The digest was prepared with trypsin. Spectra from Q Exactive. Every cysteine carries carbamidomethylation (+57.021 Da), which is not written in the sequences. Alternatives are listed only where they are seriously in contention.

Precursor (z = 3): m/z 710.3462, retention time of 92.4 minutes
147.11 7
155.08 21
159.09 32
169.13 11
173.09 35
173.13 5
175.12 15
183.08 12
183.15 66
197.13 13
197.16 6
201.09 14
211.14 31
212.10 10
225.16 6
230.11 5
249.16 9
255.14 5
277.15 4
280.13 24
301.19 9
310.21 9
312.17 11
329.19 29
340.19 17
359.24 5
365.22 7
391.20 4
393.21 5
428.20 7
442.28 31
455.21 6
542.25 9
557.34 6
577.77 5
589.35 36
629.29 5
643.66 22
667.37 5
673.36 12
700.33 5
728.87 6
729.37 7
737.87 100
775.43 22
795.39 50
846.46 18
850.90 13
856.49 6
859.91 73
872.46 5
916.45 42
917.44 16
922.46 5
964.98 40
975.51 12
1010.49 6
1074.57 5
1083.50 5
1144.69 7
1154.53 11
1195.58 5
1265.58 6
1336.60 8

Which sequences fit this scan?
EAPLEN[+0.9840]ERDVEAWFLGPR, probability 99%

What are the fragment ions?
int(GP) = 155.08; immonium W = 159.09; a2 = 173.09; y1 = 175.12; b2-H2O = 183.08; int(PL-CO) = 183.15; b2 = 201.09; int(PL) = 211.14; y2-NH3 = 255.14; b3-H2O = 280.13; y3-NH3 = 312.17; y3 = 329.19; int(PLE) = 340.19; b4-H2O = 393.21; y4 = 442.28; int(PLEN[+0.9840]) = 455.21; b10(2+) = 577.77; y5 = 589.35; y16(3+) = 643.66; y11(2+) = 673.36; y12-H2O(2+) = 728.87; y12-NH3(2+) = 729.37; y12(2+) = 737.87; y6 = 775.43; y13(2+) = 795.39; y7 = 846.46; y14-H2O(2+) = 850.90; y14(2+) = 859.91; y15(2+) = 916.45; y16(2+) = 964.98; y8 = 975.51; y9 = 1074.57; b10 = 1154.53; b11-H2O = 1265.58; b12-H2O = 1336.60